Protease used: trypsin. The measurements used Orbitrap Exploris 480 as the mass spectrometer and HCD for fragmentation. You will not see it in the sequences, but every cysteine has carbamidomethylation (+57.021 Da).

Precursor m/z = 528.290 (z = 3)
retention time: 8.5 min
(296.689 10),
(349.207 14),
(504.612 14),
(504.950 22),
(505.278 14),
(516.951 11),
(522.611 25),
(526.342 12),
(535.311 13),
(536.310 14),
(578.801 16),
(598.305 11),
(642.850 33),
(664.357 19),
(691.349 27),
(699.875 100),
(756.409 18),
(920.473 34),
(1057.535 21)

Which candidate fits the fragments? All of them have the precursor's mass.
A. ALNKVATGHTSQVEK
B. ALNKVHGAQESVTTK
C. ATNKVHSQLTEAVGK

Answer: B

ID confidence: 0.99
Marked peaks:
| m/z | ion |
|---|---|
| 699.88 | y13^2+ |
| 920.47 | y9 |
| 642.85 | y12^2+ |
| 691.35 | y13-17^2+ |
| 522.61 | p-17^3+ |
| 504.95 | y14^3+ isotope |
| 1057.54 | y10 |
| 664.36 | y6 |
| 756.41 | y14^2+ |
| 578.80 | y11^2+ |
| 349.21 | y3 |
| 504.61 | y14^3+ |
| 535.31 | y5 |
| 526.34 | b5 |